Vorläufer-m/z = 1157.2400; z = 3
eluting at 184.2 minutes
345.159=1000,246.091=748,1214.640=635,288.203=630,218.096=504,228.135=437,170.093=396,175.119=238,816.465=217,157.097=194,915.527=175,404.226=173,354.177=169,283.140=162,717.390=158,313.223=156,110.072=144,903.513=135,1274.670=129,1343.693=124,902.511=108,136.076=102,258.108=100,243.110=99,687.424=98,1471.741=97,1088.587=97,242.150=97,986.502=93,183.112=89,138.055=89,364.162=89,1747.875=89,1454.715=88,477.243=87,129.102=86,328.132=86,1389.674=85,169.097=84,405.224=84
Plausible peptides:
1. NMVVNQAQSC[Carbamidomethyl]PEHIIYIQEPSDVVNSLDLR at M+1	fairly high, 85%
2. another sequence or form	very low, 15%
PTMs: carbamidomethylation on C10; Chemical formula: C148H238N42O50S2; Calculated mass: 3467.6813 Da; Protein match: Integrin alpha-2 (ITGA2, P17301); Position in protein: 728-757; Neutral mass: 3468.698 Da (M+1 peak)
Interpreted peaks: 175.119 [y(1)] | 288.203 [y(2)] | 717.390 [y(6)] | 816.465 [y(7)] | 915.527 [y(8)] | 1214.640 [y(11)] | 1343.693 [y(12)] | 1471.741 [y(13)] | 1747.875 [y(15)] | 246.091 [b(2)] | 345.159 [b(3)] | 1454.715 [y(13)-NH3] | 328.132 [b(3)-NH3] | 218.096 [a(2)] | 242.150 [internal-IQ] | 243.110 [internal-NQ] | 258.108 [internal-QE] | 364.162 [internal-PEH] | 477.243 [internal-PEHI] | 110.072 [Imm-H] | 136.076 [Imm-Y]

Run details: Biological source: Homo sapiens. Sample details: strain: ZR-75-1; material: cultured breast cancer cells; health: breast carcinoma cell line; method: label-free LC-MS/MS, Q Exactive. The enzyme used for digestion was trypsin. MS/MS fragmentation: HCD.